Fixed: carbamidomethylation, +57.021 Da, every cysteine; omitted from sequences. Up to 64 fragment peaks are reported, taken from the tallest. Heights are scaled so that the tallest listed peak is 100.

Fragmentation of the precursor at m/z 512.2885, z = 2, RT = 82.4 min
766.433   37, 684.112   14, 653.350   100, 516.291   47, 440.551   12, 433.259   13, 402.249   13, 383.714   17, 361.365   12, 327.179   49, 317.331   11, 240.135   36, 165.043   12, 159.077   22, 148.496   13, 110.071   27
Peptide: ASVLHNGLGR [99%]
Mods: none; Formula: C43H74N16O13; Share of listed intensity explained: 79%; Bond coverage: 5 of 9; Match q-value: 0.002; Protein: Large ribosomal subunit protein mL43 (MRPL43, Q8N983); Taxon: Homo sapiens; Cleavage: one end was not made by the enzyme; Stretches of unproven order: A1-S2, G7-R10
Fragment annotation: 110.071 H immonium, 159.077 b2, 240.135 b3-18, 327.179 y6^2+, 402.249 y4, 433.259 y8^2+, 516.291 y5, 653.350 y6, 766.433 y7

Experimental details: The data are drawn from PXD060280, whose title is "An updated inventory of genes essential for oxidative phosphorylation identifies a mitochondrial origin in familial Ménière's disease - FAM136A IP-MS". The sample was prepared from Homo sapiens. Digestion enzyme: trypsin. Peptides were fragmented with HCD and the spectra were recorded on Orbitrap Exploris 480.